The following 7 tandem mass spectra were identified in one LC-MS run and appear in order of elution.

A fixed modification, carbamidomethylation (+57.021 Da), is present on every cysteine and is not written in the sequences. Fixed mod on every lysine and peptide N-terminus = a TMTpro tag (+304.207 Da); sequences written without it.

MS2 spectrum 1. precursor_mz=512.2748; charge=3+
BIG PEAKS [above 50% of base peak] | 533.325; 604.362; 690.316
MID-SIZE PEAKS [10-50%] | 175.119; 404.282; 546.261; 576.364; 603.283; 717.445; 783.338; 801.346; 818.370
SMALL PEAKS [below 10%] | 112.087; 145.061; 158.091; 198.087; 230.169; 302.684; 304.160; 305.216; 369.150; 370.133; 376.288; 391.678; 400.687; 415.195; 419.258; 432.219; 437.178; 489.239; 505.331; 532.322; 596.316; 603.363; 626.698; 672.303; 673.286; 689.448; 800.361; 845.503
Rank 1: VEALQSGGGQER
Match confidence: very strong
Alternative assignments: none close
Chemical formula: C57[13C]7H108N18[15N]2O23
Intensity explained: 89%
Taxon: Homo sapiens
Fragment matches: 604.362 b3 | 533.325 b2 | 690.316 y7 | 603.283 y6 | 717.445 b4 | 818.370 y8 | 546.261 y5 | 801.346 y8-NH3 | 404.282 b1 | 175.119 y1 | 576.364 a3 | 400.687 y8-H2O^2 | 489.239 y4 | 800.361 y8-H2O | 305.216 cleaved tag | 689.448 a4 | 376.288 a1 | 432.219 y3 | 145.061 internal SG | 304.160 y2 | 672.303 y7-H2O | 158.091 y1-NH3 | 112.087 R-NH3 immonium | 673.286 y7-NH3 | 415.195 y3-NH3 | 505.331 a2 | 845.503 b5

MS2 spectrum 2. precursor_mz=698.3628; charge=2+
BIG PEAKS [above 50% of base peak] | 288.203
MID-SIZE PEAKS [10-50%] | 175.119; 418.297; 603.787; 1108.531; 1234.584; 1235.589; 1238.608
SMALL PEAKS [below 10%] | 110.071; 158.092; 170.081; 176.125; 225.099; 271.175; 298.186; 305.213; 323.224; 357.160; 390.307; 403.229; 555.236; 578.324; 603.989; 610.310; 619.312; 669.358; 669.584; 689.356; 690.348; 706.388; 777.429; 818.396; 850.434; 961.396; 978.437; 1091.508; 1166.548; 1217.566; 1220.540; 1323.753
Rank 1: LCAGASEDIR
Match confidence: very strong
Alternative assignments: none close
Chemical formula: C51[13C]7H99N15[15N]2O20S
Intensity explained: 57%
Taxon: Homo sapiens
Fragment matches: 288.203 y2 | 175.119 y1 | 1108.531 b8 | 418.297 b1 | 578.324 b2 | 271.175 y2-NH3 | 978.437 y9 | 403.229 y3 | 690.348 y6 | 818.396 y8 | 158.092 y1-NH3 | 706.388 b4 | 777.429 b5 | 689.356 precursor-H2O^2 | 619.312 y5 | 961.396 y9-NH3 | 390.307 a1 | 305.213 cleaved tag

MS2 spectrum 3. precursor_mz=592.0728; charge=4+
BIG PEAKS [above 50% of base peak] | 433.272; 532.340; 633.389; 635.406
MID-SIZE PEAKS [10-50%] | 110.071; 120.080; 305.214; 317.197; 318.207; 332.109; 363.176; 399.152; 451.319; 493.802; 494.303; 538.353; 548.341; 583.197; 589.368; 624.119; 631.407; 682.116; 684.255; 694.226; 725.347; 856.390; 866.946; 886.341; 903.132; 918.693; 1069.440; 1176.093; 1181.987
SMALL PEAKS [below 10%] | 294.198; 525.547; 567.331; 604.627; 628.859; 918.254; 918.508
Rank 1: QVTPDGESDEVGVIPSK
Match confidence: strong
Alternative assignments: none close
Chemical formula: C90[13C]14H171N21[15N]4O36
Intensity explained: 51%
Taxon: Homo sapiens
Fragment matches: 635.406 y3 | 532.340 b2 | 433.272 b1 | 633.389 b3 | 318.207 y3^2 | 866.946 y14^2 | 305.214 cleaved tag | 538.353 y2 | 451.319 y1 | 399.152 internal PDGE | 332.109 internal ESD

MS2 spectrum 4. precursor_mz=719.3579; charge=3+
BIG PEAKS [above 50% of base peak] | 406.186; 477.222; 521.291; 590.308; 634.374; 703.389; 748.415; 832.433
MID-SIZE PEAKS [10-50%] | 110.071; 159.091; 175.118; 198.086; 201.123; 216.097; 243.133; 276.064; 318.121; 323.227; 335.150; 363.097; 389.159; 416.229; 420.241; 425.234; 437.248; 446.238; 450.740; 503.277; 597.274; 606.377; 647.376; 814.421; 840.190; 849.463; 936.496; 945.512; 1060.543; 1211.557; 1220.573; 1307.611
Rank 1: DTINTSCDIELLAACR
Match confidence: very strong
Alternative assignments: none close
Chemical formula: C82[13C]7H151N23[15N]2O32S2
Intensity explained: 82%
Taxon: Homo sapiens
Fragment matches: 634.374 b3 | 748.415 b4 | 477.222 y4 | 521.291 b2 | 703.389 y6 | 590.308 y5 | 832.433 y7 | 406.186 y3 | 175.118 y1 | 945.512 y8 | 1211.557 b8 | 936.496 b6 | 1220.573 y10 | 606.377 a3 | 389.159 y3-NH3 | 335.150 y2 | 276.064 internal CD | 849.463 b5 | 1060.543 y9 | 216.097 internal NT | 318.121 y2-NH3 | 363.097 internal SCD | 243.133 internal IE | 503.277 b2-H2O | 198.086 internal NT-H2O | 420.241 b1 | 814.421 y7-H2O | 1307.611 y11

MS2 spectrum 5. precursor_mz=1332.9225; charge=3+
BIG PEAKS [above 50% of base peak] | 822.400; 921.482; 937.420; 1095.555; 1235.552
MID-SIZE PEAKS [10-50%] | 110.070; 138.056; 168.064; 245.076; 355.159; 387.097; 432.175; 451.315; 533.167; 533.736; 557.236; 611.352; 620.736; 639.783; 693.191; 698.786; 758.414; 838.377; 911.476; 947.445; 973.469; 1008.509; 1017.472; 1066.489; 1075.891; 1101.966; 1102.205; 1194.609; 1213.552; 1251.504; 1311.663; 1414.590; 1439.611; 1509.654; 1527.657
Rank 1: CEDIDECSTIPGICEGGECTNTVSSYFCK
Match confidence: strong
Alternative assignments: none close
Chemical formula: C152[13C]14H260N38[15N]4O61S5
Intensity explained: 52%
Taxon: Homo sapiens
Fragment matches: 1095.555 y6 | 1235.552 y19^2 | 937.420 b5 | 921.482 y4 | 822.400 b4 | 1414.590 b9 | 1527.657 b10 | 1194.609 y7 | 1008.509 y5 | 611.352 y2 | 557.236 internal PGICE | 1509.654 b10-H2O | 245.076 internal ED | 758.414 y3 | 1101.966 y16^2 | 1066.489 b6 | 451.315 y1

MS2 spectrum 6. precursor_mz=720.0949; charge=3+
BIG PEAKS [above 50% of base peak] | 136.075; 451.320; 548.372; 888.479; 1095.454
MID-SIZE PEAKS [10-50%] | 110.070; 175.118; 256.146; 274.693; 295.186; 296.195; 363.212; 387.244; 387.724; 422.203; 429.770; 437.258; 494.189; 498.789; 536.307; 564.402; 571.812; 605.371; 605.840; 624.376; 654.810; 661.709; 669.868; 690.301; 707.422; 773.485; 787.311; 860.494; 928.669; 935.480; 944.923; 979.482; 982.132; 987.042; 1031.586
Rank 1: GSLYYLLSALPQPK
Match confidence: strong
Alternative assignments: none close
Chemical formula: C90[13C]14H166N18[15N]4O26
Intensity explained: 30%
Taxon: Homo sapiens
Fragment matches: 136.075 Y immonium | 548.372 y2 | 888.479 b5 | 451.320 y1 | 387.244 y4^2 | 773.485 y4 | 274.693 y2^2

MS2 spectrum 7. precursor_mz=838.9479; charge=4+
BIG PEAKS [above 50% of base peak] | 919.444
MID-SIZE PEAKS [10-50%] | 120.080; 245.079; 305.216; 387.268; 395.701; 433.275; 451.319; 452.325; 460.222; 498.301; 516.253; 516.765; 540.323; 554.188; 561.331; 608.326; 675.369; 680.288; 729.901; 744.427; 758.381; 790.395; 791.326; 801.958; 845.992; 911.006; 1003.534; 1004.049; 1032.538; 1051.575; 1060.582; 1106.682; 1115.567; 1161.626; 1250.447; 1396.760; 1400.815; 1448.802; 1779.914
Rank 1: QQNDELTTLADEAQSLKDEIDVLR
Match confidence: strong
Alternative assignments: none close
Chemical formula: C130[13C]14H240N34[15N]4O52
Intensity explained: 49%
Taxon: Homo sapiens
Fragment matches: 919.444 b5 | 1003.534 y15^2 | 801.958 y11-NH3^2 | 744.427 y6 | 433.275 b1 | 790.395 b4 | 245.079 internal DE | 561.331 b2 | 675.369 b3 | 1032.538 b6 | 305.216 cleaved tag | 387.268 y3 | 845.992 y12^2 | 1051.575 y16-NH3^2 | 1115.567 b7-H2O

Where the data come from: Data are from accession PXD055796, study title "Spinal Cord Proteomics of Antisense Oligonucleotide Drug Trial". This one is from Homo sapiens. Recorded for this sample: run type: fraction series; material: spinal cord tissue; extract: high-pH reversed-phase peptide fraction; fraction: 58. Digested with trypsin. Data were collected with HCD fragmentation on Orbitrap Astral.